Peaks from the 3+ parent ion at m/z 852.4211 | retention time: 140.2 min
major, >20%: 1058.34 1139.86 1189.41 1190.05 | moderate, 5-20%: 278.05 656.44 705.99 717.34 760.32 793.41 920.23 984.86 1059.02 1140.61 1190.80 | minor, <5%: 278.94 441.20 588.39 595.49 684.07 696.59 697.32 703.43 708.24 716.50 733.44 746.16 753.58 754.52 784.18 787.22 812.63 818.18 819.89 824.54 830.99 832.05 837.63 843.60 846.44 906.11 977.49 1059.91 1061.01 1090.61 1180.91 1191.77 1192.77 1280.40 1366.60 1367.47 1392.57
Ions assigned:
278.05 y2 +VC(+57.02)
441.20 y3 +Y
1366.60 y11
684.07 y11(2+)
733.44 y12(2+) +V
1090.61 b7
819.89 b12(2+)
984.86 b15(2+) +AEE
1058.34 b16(2+) +F
1139.86 b17(2+) +Y
1189.41 b18(2+) +V
920.23 b14(2+) or y15(2+)
1367.47 y11 13C
What it could be:
1) (+229.16)-NFLIEPFVPHSQAEEFYVC(+57.02) (99%)
Modified residues: a TMT 6/10/11-plex tag on the N-terminus and carbamidomethylation on C19
Formula: C117[13C]4H172N25[15N]O33S
Calculated mass: 2554.2405 Da
Protein match: ATP-citrate synthase (ACLY, P53396)
Location: 104-122
Protein's organism: Homo sapiens
Observed mass: 2554.241 Da

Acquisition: The biological source of the sample is Homo sapiens. The sample: fraction: 17. Digestion of the proteins employed trypsin. Acquisition: CID on Orbitrap Fusion Lumos. The fragment scans are low resolution (about ±0.5 m/z).